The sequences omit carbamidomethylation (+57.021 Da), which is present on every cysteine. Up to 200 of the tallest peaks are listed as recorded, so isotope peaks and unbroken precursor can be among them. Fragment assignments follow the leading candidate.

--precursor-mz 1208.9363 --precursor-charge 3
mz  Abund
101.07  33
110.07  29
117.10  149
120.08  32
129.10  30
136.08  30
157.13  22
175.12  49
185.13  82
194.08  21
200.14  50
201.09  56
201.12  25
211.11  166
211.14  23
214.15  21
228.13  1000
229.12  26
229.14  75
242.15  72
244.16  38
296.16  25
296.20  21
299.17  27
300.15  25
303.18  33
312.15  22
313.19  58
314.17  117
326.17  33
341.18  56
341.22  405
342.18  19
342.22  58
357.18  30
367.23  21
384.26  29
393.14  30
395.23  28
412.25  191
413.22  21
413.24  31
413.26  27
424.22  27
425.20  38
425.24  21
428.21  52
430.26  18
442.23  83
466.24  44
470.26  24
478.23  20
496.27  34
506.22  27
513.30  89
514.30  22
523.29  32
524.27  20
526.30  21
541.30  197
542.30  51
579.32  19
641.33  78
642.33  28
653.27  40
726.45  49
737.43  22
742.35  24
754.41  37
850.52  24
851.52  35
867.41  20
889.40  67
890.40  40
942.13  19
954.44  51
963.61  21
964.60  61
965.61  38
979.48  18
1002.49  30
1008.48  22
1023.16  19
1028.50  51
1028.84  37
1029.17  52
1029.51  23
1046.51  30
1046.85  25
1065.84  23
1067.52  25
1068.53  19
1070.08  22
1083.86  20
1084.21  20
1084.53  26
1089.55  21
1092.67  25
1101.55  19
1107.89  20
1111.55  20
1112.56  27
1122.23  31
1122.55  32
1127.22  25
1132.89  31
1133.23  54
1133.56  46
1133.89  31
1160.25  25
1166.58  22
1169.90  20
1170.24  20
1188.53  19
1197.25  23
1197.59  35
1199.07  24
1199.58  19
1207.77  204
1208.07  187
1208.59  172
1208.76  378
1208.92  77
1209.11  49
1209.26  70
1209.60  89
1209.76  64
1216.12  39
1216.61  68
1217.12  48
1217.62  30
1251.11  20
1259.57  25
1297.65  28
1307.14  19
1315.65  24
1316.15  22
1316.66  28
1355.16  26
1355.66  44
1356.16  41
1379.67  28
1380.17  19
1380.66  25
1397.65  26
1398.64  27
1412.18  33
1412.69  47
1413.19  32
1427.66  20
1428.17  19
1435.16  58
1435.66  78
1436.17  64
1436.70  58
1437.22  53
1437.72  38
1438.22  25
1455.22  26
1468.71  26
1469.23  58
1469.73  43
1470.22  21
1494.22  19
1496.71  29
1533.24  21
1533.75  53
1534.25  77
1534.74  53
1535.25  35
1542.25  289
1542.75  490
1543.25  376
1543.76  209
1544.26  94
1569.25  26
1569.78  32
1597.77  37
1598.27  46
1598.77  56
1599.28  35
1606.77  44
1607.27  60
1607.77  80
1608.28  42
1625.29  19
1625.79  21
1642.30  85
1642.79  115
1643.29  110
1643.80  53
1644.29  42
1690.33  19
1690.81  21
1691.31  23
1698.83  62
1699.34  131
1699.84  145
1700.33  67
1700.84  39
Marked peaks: imm Q (101.07), imm H (110.07), imm Y (136.08), internal LA-CO (157.13), internal LA (185.13), a2 (200.14), internal AE (201.09), internal LS (201.12), b2-NH3 (211.11), internal QL-CO (214.15), b2 (228.13), internal DL (229.12), b2 isotope (229.14), internal QL (242.15), internal LAE-H2O (296.16), internal QLA (313.19), internal LAE (314.17), internal PDL (326.17), b3 (341.22), b3 isotope (342.22), y3-H2O (357.18), a4 (384.26), internal YDN (393.14), b4-NH3 (395.23), b4 (412.25), b4 isotope (413.26), internal QLAE (442.23), internal YDNI (506.22), a5 (513.30), a5 isotope (514.30), b5-H2O (523.29), b5-NH3 (524.27), b5 (541.30), b5 isotope (542.30), y5 (653.27), y7 (889.40), y7 isotope (890.40), y8 (1002.49), y9 (1101.55), y19++ (1111.55), y30+++ (1132.89), y30+++ isotope (1133.23), y30+++ 2nd isotope (1133.56), y30+++ 3rd isotope (1133.89), precursor+++ (1208.59), precursor+++ isotope (1208.92), precursor+++ 2nd isotope (1209.26), y22++ (1251.11), y24++ (1379.67), y24++ isotope (1380.17), y24++ 2nd isotope (1380.66), y27-H2O++ (1533.24), y27++ (1542.25), y27++ isotope (1542.75), y27++ 2nd isotope (1543.25), y27++ 3rd isotope (1543.76), y28-H2O++ (1597.77), y28-H2O++ isotope (1598.27), y28-H2O++ 2nd isotope (1598.77), y28-H2O++ 3rd isotope (1599.28), y28++ (1606.77), y28++ isotope (1607.27), y28++ 2nd isotope (1607.77), y28++ 3rd isotope (1608.28), b29++ (1625.29), b29++ isotope (1625.79), y29++ (1642.30), y29++ isotope (1642.79), y29++ 2nd isotope (1643.29), y29++ 3rd isotope (1643.80), y30-NH3++ (1690.33), y30-NH3++ isotope (1690.81), y30-NH3++ 2nd isotope (1691.31), y30++ (1698.83), y30++ isotope (1699.34), y30++ 2nd isotope (1699.84), y30++ 3rd isotope (1700.33)
Suggested sequence: VQLAEPDLEQAAHLIQALSNHEDVIHVYDNIE picked at isotope +1
Reliability: 0.90
Modifications: none; Calculated mass: 3622.7904 Da; Bond coverage: 12 of 31; Taxon: Homo sapiens; Measured neutral mass: 3623.787 Da (M+1 peak); Residues the ladder does not order: V1-Q2, P6-L8, E9-Q10, A11-H13, L14-D23, H26-V27, Y28-D29, N30-E32

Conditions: Species of origin: Homo sapiens. Sample details: method: strong cation exchange fractionation; extract: strong cation exchange peptide fraction; fraction: SCX fraction X. For these spectra the fragmentation method was HCD.